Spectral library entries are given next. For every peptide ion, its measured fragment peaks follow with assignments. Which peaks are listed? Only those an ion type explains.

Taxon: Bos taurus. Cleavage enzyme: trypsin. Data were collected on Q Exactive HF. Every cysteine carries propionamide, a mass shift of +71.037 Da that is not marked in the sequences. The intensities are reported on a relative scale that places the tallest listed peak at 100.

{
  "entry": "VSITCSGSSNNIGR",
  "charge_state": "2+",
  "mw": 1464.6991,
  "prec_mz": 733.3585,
  "peak_list": [[187.108,18,"b2"],[187.144,12,"IT-CO internal"],[215.141,9,"IT internal"],[232.141,31,"y2"],[276.101,18,"TC internal"],[282.181,20,"b3-H2O"],[302.171,11,"SIT internal"],[401.241,11,"b4"],[583.760,21,"y11²⁺"],[660.342,20,"y6"],[747.377,19,"y7"],[804.395,56,"y8"],[891.428,100,"y9"],[1065.464,66,"y10"],[1166.504,61,"y11"]]
}
Probability correct: 99%

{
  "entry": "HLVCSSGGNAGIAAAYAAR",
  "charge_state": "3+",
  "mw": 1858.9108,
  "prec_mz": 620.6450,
  "peak_list": [[136.075,15,"Imm-Y"],[175.118,35,"y1"],[242.150,8,"AGI internal"],[251.150,14,"b2"],[317.187,8,"y3"],[350.219,9,"b3"],[480.252,20,"y4"],[499.224,17,"b10²⁺"],[524.258,15,"b4"],[551.291,29,"y5"],[622.331,61,"y6"],[693.364,100,"y7"],[806.456,14,"y8"],[834.412,22,"b18-H2O²⁺"],[863.471,41,"y9"],[908.412,23,"b9-H2O"],[926.412,22,"b9"],[979.449,25,"b10-H2O"],[997.457,17,"b10"],[1037.460,13,"b11-NH3"],[1054.464,71,"b11"]]
}
Probability correct: 99%

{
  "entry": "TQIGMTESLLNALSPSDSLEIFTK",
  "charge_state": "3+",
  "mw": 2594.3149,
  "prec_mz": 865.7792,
  "peak_list": [[185.092,9,"SP internal"],[185.128,7,"AL internal"],[186.088,5,"NA internal"],[201.124,10,"SL internal"],[213.087,9,"b2-NH3"],[215.137,6,"LE-CO internal"],[228.135,17,"LN internal"],[230.113,58,"b2"],[242.151,6,"QI internal"],[243.133,6,"LE internal"],[248.159,9,"y2"],[300.116,6,"PSD internal"],[341.217,5,"LLN internal"],[343.197,12,"b3"],[395.225,20,"y3"],[508.308,15,"y4"],[531.258,7,"b5"],[568.794,42,"y10²⁺"],[612.315,8,"y11²⁺"],[629.277,10,"PSDSLE internal"],[637.350,7,"y5"],[761.357,7,"b7"],[848.387,16,"b8"],[943.451,13,"b9-H2O"],[952.493,15,"y8"],[961.468,17,"b9"],[1039.517,25,"y9"],[1056.534,9,"b10-H2O"],[1074.545,9,"b10"],[1136.580,100,"y10"],[1223.617,68,"y11"],[1242.591,10,"b12-NH3"],[1259.620,19,"b12"],[1336.695,18,"y12"]]
}
Probability correct: 99%

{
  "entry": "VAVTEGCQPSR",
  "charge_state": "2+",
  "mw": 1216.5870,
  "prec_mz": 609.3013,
  "peak_list": [[102.055,12,"Imm-E"],[143.118,41,"a2"],[171.113,84,"b2"],[175.119,27,"y1"],[201.122,19,"VT internal"],[231.097,15,"TE internal"],[270.183,25,"b3"],[359.202,37,"y3"],[371.228,17,"b4"],[474.714,23,"y8²⁺"],[515.239,13,"y9-H2O²⁺"],[718.323,65,"y6"],[847.369,54,"y7"],[948.419,100,"y8"],[1047.477,21,"y9"]]
}
Probability correct: 99%

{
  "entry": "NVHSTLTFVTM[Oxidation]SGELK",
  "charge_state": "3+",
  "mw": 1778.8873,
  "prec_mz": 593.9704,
  "peak_list": [[129.102,40,"y1-H2O"],[130.087,13,"y1-NH3"],[147.113,35,"y1"],[186.124,13,"a2"],[260.195,34,"y2"],[274.104,9,"SGE internal"],[333.166,7,"b3-H2O"],[351.177,20,"b3"],[391.192,24,"y7²⁺"],[438.211,8,"b4"],[441.726,6,"b8-H2O²⁺"],[446.261,11,"y4"],[450.726,7,"b8²⁺"],[521.251,16,"b5-H2O"],[533.294,42,"y5"],[539.253,15,"b5"],[616.327,21,"y6-CH4SO"],[634.331,17,"b6-H2O"],[635.316,10,"b6-NH3"],[652.339,20,"b6"],[680.323,31,"y6"],[717.378,73,"y7-CH4SO"],[735.378,60,"b7-H2O"],[753.392,31,"b7"],[781.375,100,"y7"],[816.442,17,"y8-CH4SO"],[880.456,27,"y8"],[882.449,46,"b8-H2O"],[900.459,19,"b8"],[999.518,8,"b9"],[1027.521,7,"y9"]]
}
Probability correct: 99%